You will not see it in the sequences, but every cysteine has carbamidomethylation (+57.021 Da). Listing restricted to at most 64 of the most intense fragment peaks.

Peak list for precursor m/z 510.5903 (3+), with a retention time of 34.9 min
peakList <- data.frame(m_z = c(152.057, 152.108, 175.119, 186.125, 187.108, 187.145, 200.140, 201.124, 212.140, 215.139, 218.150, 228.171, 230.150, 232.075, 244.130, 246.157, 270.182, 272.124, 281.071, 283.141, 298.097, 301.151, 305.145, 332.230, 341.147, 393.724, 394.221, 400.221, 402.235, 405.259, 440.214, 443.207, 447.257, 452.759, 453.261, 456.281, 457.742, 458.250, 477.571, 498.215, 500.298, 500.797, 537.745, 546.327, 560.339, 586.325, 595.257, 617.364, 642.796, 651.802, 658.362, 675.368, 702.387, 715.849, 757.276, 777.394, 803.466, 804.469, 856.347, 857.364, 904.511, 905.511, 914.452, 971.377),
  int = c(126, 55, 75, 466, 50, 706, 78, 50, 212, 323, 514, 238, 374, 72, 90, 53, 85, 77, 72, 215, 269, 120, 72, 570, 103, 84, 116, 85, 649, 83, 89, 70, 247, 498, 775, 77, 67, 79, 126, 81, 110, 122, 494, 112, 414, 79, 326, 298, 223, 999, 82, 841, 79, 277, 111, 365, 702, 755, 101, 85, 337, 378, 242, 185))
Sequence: VKLDCHCAVDGKK (prob. 99%)
Elemental formula: C63H108N20O20S2
Calculated monoisotopic mass: 1528.7490 Da
Precursor error: +0.0 ppm
Matched intensity: 31%
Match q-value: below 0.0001
Species: Ruegeria pomeroyi
Neutral mass: 1528.749 Da
Peak assignments:
  651.802 y11++
  332.230 y3
  537.745 y9++
  777.394 y7
  595.257 y10++
  617.364 y6
  715.849 y12++
  447.257 y4
  914.452 y8
  228.171 b2
  642.796 y11-H2O++
  477.571 y12+++
  301.151 internal DGK
  546.327 y5
  400.221 internal VDGK
  456.281 b4
  272.124 internal VDG

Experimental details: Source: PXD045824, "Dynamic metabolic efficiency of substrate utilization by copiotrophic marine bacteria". Species in the dataset: Alteromonas macleodii and Ruegeria pomeroyi DSS-3. Sample details: strain: DSS-3; material: cells; medium: acetate. Digestion protease: trypsin. Mass spectrometer: Orbitrap Fusion.